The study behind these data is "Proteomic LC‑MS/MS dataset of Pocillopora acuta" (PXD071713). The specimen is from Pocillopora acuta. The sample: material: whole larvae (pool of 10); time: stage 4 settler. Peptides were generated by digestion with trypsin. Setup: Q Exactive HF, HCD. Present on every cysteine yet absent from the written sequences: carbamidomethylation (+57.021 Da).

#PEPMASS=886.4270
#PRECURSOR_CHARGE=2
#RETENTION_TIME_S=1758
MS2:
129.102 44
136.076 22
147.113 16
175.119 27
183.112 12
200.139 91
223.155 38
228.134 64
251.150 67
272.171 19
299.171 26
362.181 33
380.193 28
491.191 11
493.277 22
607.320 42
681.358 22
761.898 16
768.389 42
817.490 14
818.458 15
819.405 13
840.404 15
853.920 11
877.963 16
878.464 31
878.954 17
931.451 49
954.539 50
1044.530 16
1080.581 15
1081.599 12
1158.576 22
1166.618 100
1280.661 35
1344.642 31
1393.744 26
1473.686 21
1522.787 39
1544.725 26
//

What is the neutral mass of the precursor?
It comes to 1770.839 Da, via (m/z − 1.00728) × 2.

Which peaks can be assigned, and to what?
147.113  y1
681.358  y7
768.389  y8
931.451  y9
1044.530  y10
1158.576  y11
1344.642  y13
1473.686  y14
1544.725  y15
228.134  b2
299.171  b3
129.102  y1-H2O
200.139  a2
136.076  Imm-Y

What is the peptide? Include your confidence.
NIAEGENLYSGSSGFVK
Certainty: almost certain, 99%

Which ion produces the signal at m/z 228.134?
You are looking at b2 at m/z 228.134, which corresponds to the first 2 residues (NI), charge 1+.

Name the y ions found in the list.
y1, y7, y8, y9, y10, y11, y13, y14 and y15.